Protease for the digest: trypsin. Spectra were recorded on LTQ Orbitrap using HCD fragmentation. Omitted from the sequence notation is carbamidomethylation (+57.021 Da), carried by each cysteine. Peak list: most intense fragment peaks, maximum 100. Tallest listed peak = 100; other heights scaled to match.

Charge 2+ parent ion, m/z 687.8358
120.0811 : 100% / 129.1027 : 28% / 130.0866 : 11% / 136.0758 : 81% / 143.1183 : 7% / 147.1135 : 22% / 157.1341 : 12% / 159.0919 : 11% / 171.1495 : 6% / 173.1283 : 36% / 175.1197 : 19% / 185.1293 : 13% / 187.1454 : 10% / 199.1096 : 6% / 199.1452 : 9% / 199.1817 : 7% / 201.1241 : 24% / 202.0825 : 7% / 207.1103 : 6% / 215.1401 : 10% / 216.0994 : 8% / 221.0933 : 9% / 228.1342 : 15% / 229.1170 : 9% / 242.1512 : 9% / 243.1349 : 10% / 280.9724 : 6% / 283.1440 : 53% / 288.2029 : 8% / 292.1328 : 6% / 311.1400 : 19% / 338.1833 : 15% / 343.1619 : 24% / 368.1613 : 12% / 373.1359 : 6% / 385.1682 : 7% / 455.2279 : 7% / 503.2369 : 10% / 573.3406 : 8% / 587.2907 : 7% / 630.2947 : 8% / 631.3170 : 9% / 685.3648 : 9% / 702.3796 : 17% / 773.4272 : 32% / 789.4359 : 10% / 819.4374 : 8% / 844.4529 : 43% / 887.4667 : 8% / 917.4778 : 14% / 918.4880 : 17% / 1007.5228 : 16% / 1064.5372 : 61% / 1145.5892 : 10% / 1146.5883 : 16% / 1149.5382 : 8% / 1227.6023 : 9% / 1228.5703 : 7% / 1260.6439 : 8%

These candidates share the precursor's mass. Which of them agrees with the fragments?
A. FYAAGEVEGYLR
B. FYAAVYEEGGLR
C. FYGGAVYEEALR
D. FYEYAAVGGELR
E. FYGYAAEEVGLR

E, which is FYGYAAEEVGLR. Matched b and y ions stand at 5 for A, 5 for B, 7 for C, 5 for D and 11 for E.

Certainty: 99%
Assignments:
  120.0811 imm(F)
  136.0758 imm(Y)
  175.1197 y1
  201.1241 internal EV-28
  221.0933 internal YG
  229.1170 internal EV
  283.1440 a2
  288.2029 y2
  311.1400 b2
  368.1613 b3
  573.3406 y5
  702.3796 y6
  773.4272 y7
  844.4529 y8
  1007.5228 y9
  1064.5372 y10
  1227.6023 y11